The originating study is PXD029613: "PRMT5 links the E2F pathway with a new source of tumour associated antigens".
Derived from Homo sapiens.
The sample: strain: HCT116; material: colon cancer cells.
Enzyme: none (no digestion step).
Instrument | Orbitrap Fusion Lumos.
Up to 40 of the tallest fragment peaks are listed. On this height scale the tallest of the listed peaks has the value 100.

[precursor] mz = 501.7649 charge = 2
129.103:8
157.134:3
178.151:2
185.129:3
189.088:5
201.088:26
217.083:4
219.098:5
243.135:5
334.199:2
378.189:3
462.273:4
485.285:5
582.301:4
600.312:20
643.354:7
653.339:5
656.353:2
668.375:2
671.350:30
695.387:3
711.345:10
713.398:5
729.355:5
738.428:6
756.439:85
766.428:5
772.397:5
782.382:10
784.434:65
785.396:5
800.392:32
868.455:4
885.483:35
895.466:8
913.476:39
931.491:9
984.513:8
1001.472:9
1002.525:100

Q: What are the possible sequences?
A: REKADALEA
Est. probability: 98%

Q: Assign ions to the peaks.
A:
y2-H2O 201.088
y2 219.098
b4 485.285
b5-H2O 582.301
b5 600.312
a6 643.354
b6-H2O 653.339
b6 671.350
a7 756.439
b7-H2O 766.428
b7 784.434
a8 885.483
b8-H2O 895.466
b8 913.476
precursor 1002.525

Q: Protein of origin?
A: Bromodomain adjacent to zinc finger domain protein 1A (BAZ1A, Q9NRL2), residues 329 to 337.

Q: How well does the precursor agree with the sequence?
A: The theoretical m/z is 501.7644, which gives an error of +1.1 ppm.

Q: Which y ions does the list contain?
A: y2.